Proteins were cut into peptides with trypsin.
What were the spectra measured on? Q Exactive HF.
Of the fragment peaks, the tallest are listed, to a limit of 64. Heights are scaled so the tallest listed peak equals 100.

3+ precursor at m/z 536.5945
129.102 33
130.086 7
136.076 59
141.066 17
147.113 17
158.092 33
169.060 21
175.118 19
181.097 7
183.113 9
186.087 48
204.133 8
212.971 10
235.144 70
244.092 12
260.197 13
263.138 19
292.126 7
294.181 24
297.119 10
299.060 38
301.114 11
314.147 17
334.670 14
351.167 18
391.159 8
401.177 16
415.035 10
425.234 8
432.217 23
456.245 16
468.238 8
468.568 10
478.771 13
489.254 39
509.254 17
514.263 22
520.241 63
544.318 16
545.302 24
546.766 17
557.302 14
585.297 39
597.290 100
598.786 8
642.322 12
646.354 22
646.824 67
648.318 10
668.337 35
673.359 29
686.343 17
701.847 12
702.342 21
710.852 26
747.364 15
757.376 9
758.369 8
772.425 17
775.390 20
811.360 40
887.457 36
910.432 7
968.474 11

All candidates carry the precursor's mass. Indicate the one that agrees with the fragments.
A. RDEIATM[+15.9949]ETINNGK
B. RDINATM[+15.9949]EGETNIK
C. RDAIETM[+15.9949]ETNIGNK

Answer: A, RDEIATM[+15.9949]ETINNGK. b and y ions with a match: 10 for A, 2 for B and 6 for C.

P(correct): 0.99
Peak assignments: 585.297 = b5+; 668.337 = b6-H2O+; 129.102 = y1-H2O+; 545.302 = y5+; 432.217 = y4+; 646.354 = y6+; 514.263 = b4+; 775.390 = y7+; 686.343 = b6+; 147.113 = y1+; 401.177 = b3+; 334.670 = b6-H2O++; 557.302 = a5+; 757.376 = y7-H2O+; 204.133 = y2+; 758.369 = y7-NH3+; 130.086 = y1-NH3+